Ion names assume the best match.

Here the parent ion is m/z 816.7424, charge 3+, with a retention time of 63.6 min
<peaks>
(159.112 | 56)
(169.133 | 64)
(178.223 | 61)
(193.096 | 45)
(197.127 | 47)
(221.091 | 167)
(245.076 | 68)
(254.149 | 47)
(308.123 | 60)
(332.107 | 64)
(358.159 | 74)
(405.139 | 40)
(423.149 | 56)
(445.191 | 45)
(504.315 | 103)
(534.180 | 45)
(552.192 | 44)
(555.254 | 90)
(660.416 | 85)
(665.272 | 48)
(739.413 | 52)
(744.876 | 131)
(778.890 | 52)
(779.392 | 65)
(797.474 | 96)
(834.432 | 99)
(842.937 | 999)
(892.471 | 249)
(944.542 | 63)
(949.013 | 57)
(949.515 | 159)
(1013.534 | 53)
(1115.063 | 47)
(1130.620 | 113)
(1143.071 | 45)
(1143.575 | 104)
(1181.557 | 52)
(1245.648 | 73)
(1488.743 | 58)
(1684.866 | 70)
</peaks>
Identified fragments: 504.315 = y4; 660.416 = y5; 797.474 = y6; 944.542 = y7; 1130.620 = y8; 1245.648 = y9; 1488.743 = y11; 744.876 = y11²⁺; 1684.866 = y13; 842.937 = y13²⁺; 892.471 = y14²⁺; 949.013 = y15²⁺; 1013.534 = y16²⁺; 1143.071 = y19²⁺; 221.091 = b2; 308.123 = b3; 423.149 = b4; 552.192 = b5; 665.272 = b6; 405.139 = b4-H2O; 534.180 = b5-H2O; 193.096 = a2; 169.133 = internal-VP-CO; 197.127 = internal-VP; 245.076 = internal-DE; 254.149 = internal-PVG; 332.107 = internal-SDE; 358.159 = internal-DEL; 445.191 = internal-SDEL; 555.254 = internal-PVGWD; 1143.575 = y19²⁺ iso1
Call: YGSDELVPVGWDWFHRPLFK
Confidence: 0.99
Modifications: none
Molecular formula: C119H162N28O29
Precursor error: -0.4 ppm
Explained intensity: 84%
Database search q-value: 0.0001
Protein: Rmt4 (rmt4, Q2YHI1)
Position in protein: 21-40
Species: Mycolicibacterium smegmatis

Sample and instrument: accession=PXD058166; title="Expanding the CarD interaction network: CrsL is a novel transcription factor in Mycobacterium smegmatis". Origin (species): Mycolicibacterium smegmatis. Sample details: material: cells; genotype: ApeB-FLAG; treatment: anhydrotetracycline induction; dose: 10 ng/mL anhydrotetracycline; time: stationary phase (24 h); medium: Middlebrook 7H9 with 0.2% glycerol and 0.05% Tween 80; extract: anti-FLAG immunoprecipitation eluate. Proteolysis: trypsin. Note that the data were acquired on Orbitrap Fusion Lumos with HCD fragmentation.